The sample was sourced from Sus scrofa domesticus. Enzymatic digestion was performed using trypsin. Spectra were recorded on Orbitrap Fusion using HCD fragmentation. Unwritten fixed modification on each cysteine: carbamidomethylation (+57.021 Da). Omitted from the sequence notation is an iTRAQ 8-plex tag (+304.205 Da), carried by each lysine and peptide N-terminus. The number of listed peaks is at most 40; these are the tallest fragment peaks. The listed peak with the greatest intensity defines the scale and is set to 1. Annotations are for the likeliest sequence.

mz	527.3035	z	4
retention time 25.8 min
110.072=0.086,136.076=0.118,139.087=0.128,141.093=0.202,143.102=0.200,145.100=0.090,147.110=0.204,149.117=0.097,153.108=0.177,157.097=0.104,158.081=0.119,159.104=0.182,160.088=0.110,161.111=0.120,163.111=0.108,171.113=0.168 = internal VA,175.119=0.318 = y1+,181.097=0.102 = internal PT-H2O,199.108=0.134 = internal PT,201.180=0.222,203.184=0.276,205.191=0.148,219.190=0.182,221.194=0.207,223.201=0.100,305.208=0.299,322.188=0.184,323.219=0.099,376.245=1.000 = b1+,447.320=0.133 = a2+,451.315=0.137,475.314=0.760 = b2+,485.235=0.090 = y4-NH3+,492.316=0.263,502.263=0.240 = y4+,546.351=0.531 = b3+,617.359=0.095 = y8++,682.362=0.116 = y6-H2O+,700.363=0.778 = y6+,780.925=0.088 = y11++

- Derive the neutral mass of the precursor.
  2105.185 Da; that is (m/z − 1.00728) times 4.

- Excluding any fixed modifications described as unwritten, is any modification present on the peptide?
  No reportable modification.

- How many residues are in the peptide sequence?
  The peptide is 14 residues long.

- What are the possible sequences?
  AVAPTETKPTPTER (confidence 99%)

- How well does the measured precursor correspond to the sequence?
  Calculated m/z 527.3058 implies an error of -4.4 ppm.

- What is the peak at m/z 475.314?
  m/z 475.314 corresponds to b2+, i.e. the first 2 residues (AV), charge 1+.

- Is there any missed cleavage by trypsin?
  Zero missed sites.

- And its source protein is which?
  Titin (A0A480SN35), residues 27472 to 27485; number of other genes with the same peptide: 18.